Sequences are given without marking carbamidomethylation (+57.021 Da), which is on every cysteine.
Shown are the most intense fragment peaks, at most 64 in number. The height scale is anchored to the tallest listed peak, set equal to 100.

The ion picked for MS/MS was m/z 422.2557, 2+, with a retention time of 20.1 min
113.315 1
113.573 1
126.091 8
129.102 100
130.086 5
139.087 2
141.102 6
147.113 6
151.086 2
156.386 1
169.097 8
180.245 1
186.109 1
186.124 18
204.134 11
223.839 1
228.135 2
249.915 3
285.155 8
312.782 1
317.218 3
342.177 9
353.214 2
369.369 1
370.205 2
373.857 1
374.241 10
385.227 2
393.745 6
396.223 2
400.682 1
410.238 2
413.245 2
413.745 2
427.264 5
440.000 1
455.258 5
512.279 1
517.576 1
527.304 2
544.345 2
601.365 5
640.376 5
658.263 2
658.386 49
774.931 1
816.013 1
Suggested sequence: KNTKAPGK
Match probability: 0.60
Other contenders: DRLAALGK, 0.15; none of these, 0.25
Observed mass: 842.497 Da
Identified fragments (best match): 129.10 (y1-H2O), 130.09 (y1-NH3), 147.11 (y1), 186.12 (y2-H2O), 204.13 (y2), 228.14 (b4-NH3^2), 413.25 (p-H2O^2), 413.75 (p-NH3^2), 455.26 (b4-NH3), 601.37 (y6), 640.38 (b6)

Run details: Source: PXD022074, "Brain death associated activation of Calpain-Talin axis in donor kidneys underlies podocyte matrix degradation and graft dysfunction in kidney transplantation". Taxon: Homo sapiens. Sample details: run type: fraction series; material: kidney cortex biopsy, pooled; fraction: gel slice 23. Proteolysis: trypsin. MS instrument: Q Exactive HF.